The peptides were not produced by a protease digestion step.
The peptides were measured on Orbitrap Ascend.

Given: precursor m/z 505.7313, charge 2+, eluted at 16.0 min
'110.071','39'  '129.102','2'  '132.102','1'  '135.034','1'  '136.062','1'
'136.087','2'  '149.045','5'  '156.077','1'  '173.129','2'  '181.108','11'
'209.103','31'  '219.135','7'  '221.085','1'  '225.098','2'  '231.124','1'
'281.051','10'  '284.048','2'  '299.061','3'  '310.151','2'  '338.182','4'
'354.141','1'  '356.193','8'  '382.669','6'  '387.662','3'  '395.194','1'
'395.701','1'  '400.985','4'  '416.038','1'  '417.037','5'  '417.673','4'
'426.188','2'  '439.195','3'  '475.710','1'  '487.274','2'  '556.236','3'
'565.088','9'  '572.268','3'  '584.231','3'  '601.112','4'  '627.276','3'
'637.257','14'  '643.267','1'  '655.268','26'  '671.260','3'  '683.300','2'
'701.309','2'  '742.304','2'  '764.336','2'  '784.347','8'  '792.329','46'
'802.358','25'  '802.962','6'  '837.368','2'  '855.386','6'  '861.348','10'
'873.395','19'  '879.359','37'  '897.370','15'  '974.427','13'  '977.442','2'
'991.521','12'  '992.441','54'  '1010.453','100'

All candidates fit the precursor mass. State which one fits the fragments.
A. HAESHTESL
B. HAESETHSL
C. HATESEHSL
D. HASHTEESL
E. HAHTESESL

C. Number of matched b and y ions: 7 for A, 9 for B, 13 for C, 7 for D and 7 for E.

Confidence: confident
Identified fragments: y1 at 132.10, y2 at 219.14, y3 at 356.19, y5 at 572.27, y6 at 701.31, y7 at 802.36, y8 at 873.40, b2 at 209.10, b3 at 310.15, b4 at 439.20, b6 at 655.27, b7 at 792.33, b8 at 879.36, y3-H2O at 338.18, y6-H2O at 683.30, y7-H2O at 784.35, y8-H2O at 855.39, b6-H2O at 637.26, b7-H2O++ at 387.66, b8-H2O at 861.35, a2 at 181.11, a6 at 627.28, a7 at 764.34, parent at 1010.45, HS internal at 225.10, SEH internal at 354.14, imm(H) at 110.07